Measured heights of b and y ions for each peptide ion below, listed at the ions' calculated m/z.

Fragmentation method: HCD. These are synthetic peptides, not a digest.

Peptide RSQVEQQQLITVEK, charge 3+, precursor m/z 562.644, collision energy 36
147.11 21 y1+
186.60 2 b3++
244.14 6 b2+
276.16 26 y2+
300.66 8 b5++
364.69 6 b6++
372.20 53 b3+
375.22 20 y3+
428.72 7 b7++
471.27 86 b4+
476.27 53 y4+
492.75 5 b8++
549.29 5 b9++
589.36 41 y5+
600.31 100 b5+
702.44 34 y6+
728.37 45 b6+
830.50 13 y7+
856.43 17 b7+
958.56 6 y8+
984.49 12 b8+
1097.57 2 b9+

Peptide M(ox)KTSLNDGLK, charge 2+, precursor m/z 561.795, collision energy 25
147.11 16 y1+
260.20 2 y2+
276.14 47 b2+
317.22 29 y3+
377.19 15 b3+
424.23 10 y8++
432.20 2 b8++
432.25 2 y4+
464.22 2 b4+
488.28 4 y9++
546.29 8 y5+
577.30 2 b5+
659.37 6 y6+
691.34 1 b6+
746.40 39 y7+
806.37 19 b7+
847.45 100 y8+
863.39 4 b8+
975.55 7 y9+
976.48 10 b9+

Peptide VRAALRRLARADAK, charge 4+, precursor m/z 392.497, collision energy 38
147.11 100 y1+
164.11 3 b3++
211.12 7 y6+++
218.15 73 y2+
256.18 17 b2+
275.18 17 b7+++
327.21 13 b3+
334.22 20 b6++
388.59 20 b10+++
398.25 40 b4+
412.27 40 b7++
450.61 77 b12+++
474.29 23 b13+++
504.33 23 b9++
511.34 17 b5+

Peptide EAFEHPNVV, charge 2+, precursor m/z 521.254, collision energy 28
118.09 100 y1+
201.09 29 b2+
217.15 25 y2+
331.20 4 y3+
348.16 4 b3+
413.18 6 b7++
428.25 31 y4+
565.31 15 y5+
614.26 17 b5+
694.35 19 y6+
841.42 75 y7+
912.46 15 y8+
924.42 31 b8+

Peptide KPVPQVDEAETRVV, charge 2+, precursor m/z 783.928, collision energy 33
118.09 3 y1+
226.15 21 b2+
325.22 77 b3+
474.30 22 y4+
603.35 3 y5+
621.82 44 y11++
671.35 5 y12++
674.38 12 y6+
675.85 5 b12++
719.88 2 y13++
725.39 4 b13++
764.43 4 b7+
803.43 21 y7+
918.45 18 y8+
1017.52 18 y9+
1093.55 6 b10+
1145.58 5 y10+
1242.63 100 y11+
1341.70 8 y12+
1438.75 9 y13+

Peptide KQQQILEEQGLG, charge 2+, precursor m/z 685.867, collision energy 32
189.12 71 y2+
246.14 26 y3+
257.16 16 b2+
374.20 25 y4+
385.22 24 b3+
434.75 17 b7++
499.27 21 b8++
503.25 7 y5+
513.28 31 b4+
563.30 7 b9++
591.81 98 b10++
626.36 100 b5+
632.29 4 y6+
739.45 85 b6+
745.37 5 y7+
868.49 70 b7+
997.53 40 b8+
1125.59 20 b9+
1182.61 69 b10+

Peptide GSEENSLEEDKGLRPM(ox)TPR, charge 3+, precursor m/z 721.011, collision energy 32
145.06 19 b2+
175.12 6 y1+
272.17 10 y2+
274.10 13 b3+
309.16 2 y5++
373.22 3 y3+
387.21 2 y6++
403.15 13 b4+
472.26 17 y8++
517.19 3 b5+
536.31 79 y9++
593.82 20 y10++
604.22 4 b6+
617.31 13 y5+
658.34 37 y11++
722.86 93 y12++
773.41 4 y6+
779.41 74 y13++
822.92 100 y14++
879.94 88 y15++
944.47 46 y16++
1008.99 15 y17++

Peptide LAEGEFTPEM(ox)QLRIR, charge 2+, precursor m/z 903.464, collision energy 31
175.12 78 y1+
185.13 39 b2+
288.20 19 y2+
314.17 10 b3+
371.19 10 b4+
444.30 7 y3+
500.24 17 b5+
529.79 22 y8++
557.39 3 y4+
580.32 12 y9++
647.30 16 b6+
653.85 50 y10++
685.45 11 y5+
746.88 100 y12++
748.35 25 b7+
811.40 14 y13++
832.48 19 y6+
846.92 10 y14++
974.45 9 b9+
1058.58 18 y8+
1159.63 6 y9+
1631.81 9 b14+

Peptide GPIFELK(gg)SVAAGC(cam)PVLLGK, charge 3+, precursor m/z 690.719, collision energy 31
147.11 6 y1+
155.08 70 b2+
159.11 10 y3++
204.13 30 y2+
268.17 33 b3+
313.72 10 y6++
317.22 24 y3+
393.73 10 y7++
415.23 10 b4+
422.24 1 y8++
430.30 26 y4+
450.25 1 b7++
457.76 5 y9++
493.28 4 y10++
493.77 3 b8++
529.37 2 y5+
544.28 15 b5+
578.82 2 b10++
586.33 1 y12++
614.34 4 b11++
626.42 100 y6+
657.36 20 b6+
707.40 15 y13++
763.94 10 y14++
786.45 21 y7+
820.93 1 b15++
828.46 5 y15++
843.48 84 y8+
899.50 13 b7+
902.00 12 y16++
914.51 69 y9+
958.54 4 y17++
962.52 1 b18++
985.55 71 y10+
986.53 33 b8+
1084.62 10 y11+
1085.60 11 b9+
1156.64 6 b10+
1171.65 24 y12+
1227.67 2 b11+
1284.69 2 b12+
1413.79 2 y13+

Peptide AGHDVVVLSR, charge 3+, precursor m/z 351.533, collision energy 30
175.12 32 y1+
188.12 2 y3++
191.08 1 b4++
237.66 2 y4++
262.15 42 y2+
266.12 9 b3+
375.24 100 y3+
381.15 51 b4+
474.30 65 y4+
480.22 60 b5+
573.37 3 y5+
579.29 29 b6+
678.36 2 b7+

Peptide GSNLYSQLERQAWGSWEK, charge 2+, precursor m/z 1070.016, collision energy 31
147.11 25 y1+
259.10 38 b3+
276.16 38 y2+
372.19 38 b4+
462.23 50 y3+
535.25 12 b5+
549.27 38 y4+
606.29 100 y5+
792.37 62 y6+
802.89 25 y13++
863.40 25 y7+
884.43 12 y14++
940.97 12 y15++
1147.56 25 y9+
1148.57 25 b10+
1276.63 38 b11+
1347.67 38 b12+
1533.74 38 b13+
1604.78 12 y13+

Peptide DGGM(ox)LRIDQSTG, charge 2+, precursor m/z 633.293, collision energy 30
177.09 69 y2+
230.08 27 b3+
377.11 29 b4+
501.74 35 b9++
646.30 31 b6+
759.38 38 b7+
776.39 27 y7+
874.41 68 b8+
889.47 21 y8+
1002.47 100 b9+
1089.50 42 b10+

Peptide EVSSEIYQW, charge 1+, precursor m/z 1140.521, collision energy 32
205.10 8 y1+
229.12 42 b2+
333.16 29 y2+
403.18 31 b4+
532.22 100 b5+
645.31 39 b6+
808.37 6 b7+

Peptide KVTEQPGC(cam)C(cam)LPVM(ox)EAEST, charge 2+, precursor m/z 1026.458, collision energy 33
120.07 16 y1+
207.10 32 y2+
228.17 10 b2+
329.22 16 b3+
336.14 8 y3+
407.18 6 y4+
458.26 20 b4+
530.73 5 b9++
536.22 5 y5+
586.32 77 b5+
635.80 15 b11++
683.26 12 y6+
683.37 10 b6+
740.39 9 b7+
758.85 10 b13++
823.37 4 b14++
879.38 43 y8+
900.42 18 b8+
1060.46 38 b9+
1173.54 100 b10+
1270.59 3 b11+
1369.66 22 b12+
1466.60 4 y13+